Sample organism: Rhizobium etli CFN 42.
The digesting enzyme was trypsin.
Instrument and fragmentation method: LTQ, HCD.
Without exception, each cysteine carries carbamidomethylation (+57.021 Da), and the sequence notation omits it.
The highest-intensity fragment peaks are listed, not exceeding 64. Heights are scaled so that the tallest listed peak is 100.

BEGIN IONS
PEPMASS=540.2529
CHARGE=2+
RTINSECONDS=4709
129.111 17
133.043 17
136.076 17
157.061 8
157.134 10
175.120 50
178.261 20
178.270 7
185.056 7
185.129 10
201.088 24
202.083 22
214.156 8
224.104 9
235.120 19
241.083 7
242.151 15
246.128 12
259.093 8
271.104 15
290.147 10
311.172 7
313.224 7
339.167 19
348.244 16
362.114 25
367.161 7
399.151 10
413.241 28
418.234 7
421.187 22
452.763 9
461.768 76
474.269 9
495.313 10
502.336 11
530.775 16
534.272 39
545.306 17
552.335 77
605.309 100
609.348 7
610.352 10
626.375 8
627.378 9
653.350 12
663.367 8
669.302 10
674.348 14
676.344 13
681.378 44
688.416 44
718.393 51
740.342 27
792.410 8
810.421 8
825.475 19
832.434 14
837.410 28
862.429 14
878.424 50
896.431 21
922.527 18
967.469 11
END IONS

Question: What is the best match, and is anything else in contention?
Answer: SNCLALMDR
ID confidence: 0.99

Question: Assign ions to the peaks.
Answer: y5 (605.309), y6 (718.393), y7 (878.424), y1 (175.120), y4 (534.272), b3 (362.114), b2 (202.083), y3 (421.187), immonium C(cam) (133.043), y2 (290.147), b2-17 (185.056)